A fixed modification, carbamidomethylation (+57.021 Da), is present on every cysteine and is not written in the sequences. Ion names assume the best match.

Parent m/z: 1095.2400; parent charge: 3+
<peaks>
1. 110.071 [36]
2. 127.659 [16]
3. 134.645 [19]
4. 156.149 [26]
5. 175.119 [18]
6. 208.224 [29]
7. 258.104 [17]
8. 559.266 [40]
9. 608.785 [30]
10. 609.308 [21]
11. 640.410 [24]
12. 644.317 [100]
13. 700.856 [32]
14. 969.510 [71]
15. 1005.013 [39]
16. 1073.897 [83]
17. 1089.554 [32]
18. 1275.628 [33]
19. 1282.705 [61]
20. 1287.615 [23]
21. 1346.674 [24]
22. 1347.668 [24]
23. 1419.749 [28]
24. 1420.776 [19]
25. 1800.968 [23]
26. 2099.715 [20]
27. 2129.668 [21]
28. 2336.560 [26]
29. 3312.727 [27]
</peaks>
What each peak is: {"110.071": "H immonium", "175.119": "y(1)", "559.266": "b(11)²⁺", "640.410": "y(6)-CH4SO", "644.317": "b(13)²⁺", "700.856": "b(14)²⁺", "969.510": "b(19)²⁺", "1005.013": "b(20)²⁺", "1073.897": "precursor-CH4SO³⁺", "1089.554": "precursor-NH3³⁺", "1287.615": "b(13)", "1346.674": "y(12)", "1347.668": "y(12) iso1", "1419.749": "y(13)-CH4SO", "1800.968": "b(18)"}
ID: VFAARDDEAAAVALSSLIHALDDLDM[+15.9949]VAIVR
How sure: 60%
Could also be: anything else 40%
Precursor neutral mass: 3282.698 Da

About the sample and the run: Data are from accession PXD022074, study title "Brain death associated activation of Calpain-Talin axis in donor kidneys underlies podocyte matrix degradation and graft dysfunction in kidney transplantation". Organism of origin: Homo sapiens. The study asks whether proteolytic degradation of podocyte cytoskeletal proteins in kidneys donated after brain death relates to post-transplant graft dysfunction. Pooled donor kidney biopsies from suboptimal and good outcome groups were separated by SDS-PAGE, and gel lanes were cut into slices for protein topography and migration analysis (PROTOMAP). Each pool was run in two aliquot lanes. Biopsies homogenised in RIPA with inhibitors; pools of five per outcome separated by SDS-PAGE, lanes cut into horizontal slices, in-gel reduction, alkylation and trypsin digestion; nano-UHPLC-MS/MS on Q Exactive HF, label-free. Experimental condition: run type: fraction series; material: kidney cortex biopsy, pooled; fraction: gel slice 09. The enzyme used for digestion was trypsin. Spectrometer: Q Exactive HF.